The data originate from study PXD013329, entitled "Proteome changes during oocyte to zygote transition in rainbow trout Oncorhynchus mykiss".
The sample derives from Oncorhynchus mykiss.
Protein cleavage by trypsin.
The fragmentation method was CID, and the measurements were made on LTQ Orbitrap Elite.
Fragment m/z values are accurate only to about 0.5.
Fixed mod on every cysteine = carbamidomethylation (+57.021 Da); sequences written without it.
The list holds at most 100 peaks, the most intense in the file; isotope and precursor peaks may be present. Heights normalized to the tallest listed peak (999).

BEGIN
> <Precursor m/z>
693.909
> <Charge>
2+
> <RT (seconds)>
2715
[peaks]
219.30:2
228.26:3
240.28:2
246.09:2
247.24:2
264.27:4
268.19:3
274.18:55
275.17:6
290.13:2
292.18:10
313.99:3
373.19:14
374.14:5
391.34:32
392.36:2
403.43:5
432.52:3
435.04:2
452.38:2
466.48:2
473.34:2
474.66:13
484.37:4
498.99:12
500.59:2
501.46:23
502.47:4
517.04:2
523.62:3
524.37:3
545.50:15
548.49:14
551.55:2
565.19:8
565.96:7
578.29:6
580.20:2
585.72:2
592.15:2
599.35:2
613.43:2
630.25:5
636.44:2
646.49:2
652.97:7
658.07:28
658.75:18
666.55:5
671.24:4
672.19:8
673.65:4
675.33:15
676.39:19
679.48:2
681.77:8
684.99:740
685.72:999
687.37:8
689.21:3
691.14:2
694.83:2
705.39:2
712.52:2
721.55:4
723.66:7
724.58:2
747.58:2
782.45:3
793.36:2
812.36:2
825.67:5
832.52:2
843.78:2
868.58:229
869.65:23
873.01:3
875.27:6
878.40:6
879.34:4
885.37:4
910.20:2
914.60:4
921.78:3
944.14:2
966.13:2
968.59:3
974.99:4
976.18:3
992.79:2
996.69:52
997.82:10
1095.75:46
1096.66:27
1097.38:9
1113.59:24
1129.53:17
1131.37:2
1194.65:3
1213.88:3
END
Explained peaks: 391.34: b(3); 392.36: b(3) 13C; 501.46: b(4)-H2O; 502.47: b(4)-H2O 13C; 684.99: parent-H2O(2+); 868.58: y(8); 869.65: y(8) 13C; 996.69: y(9); 997.82: y(9) 13C; 1113.59: b(10)
ID: QYVKPLLAAEVR [confident]
Modified residues: none
Chemical formula: C64H107N17O17
Monoisotopic mass: 1385.8031 Da
Matched intensity: 42%
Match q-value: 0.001
Order taken from the database: Q1-V3, P5-E10, V11-R12